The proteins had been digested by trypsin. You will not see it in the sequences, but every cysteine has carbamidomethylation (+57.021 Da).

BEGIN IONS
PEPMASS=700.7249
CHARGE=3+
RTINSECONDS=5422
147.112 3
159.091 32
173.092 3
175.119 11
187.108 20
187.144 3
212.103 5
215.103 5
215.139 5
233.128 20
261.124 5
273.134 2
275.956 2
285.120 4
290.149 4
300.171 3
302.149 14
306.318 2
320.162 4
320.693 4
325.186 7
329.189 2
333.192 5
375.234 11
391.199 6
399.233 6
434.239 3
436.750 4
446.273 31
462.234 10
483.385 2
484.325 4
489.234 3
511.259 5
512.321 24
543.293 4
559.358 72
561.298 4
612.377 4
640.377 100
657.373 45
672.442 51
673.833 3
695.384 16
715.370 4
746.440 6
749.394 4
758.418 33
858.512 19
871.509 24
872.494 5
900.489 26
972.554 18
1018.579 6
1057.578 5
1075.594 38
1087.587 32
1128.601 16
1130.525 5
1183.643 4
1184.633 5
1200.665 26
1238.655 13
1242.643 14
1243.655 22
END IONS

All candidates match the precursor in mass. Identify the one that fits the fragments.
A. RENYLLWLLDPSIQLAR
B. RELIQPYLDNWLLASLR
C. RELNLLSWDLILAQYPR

RELIQPYLDNWLLASLR, choice B. b and y ions that find a matching peak: 1 for A, 16 for B and 2 for C.

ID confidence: 0.99
Annotated peaks: immonium W at 159.091; y(1) at 175.119; internal PY-CO at 233.128; internal PY at 261.124; internal WL at 300.171; b(5)++ at 320.693; y(3) at 375.234; b(3) at 399.233; y(4) at 446.273; a(4) at 484.325; internal PYLD at 489.234; b(4) at 512.321; y(5) at 559.358; a(5) at 612.377; b(5) at 640.377; y(6) at 672.442; y(7) at 858.512; a(7) at 872.494; b(7) at 900.489; y(8) at 972.554; y(9) at 1087.587; b(9) at 1128.601; y(10)-NH3 at 1183.643; y(10) at 1200.665; b(10) at 1242.643
Another precursor seems to contribute: ATFAAVSNTYGFLTPNLWK, charge 3, m/z 701.03; its peaks: y(1) at 147.112; b(2) at 173.092; b(3) at 320.162; y(2) at 333.192; b(4) at 391.199; b(5) at 462.234; b(6) at 561.298; y(5) at 657.373; y(6) at 758.418; y(9) at 1075.594; y(10) at 1238.655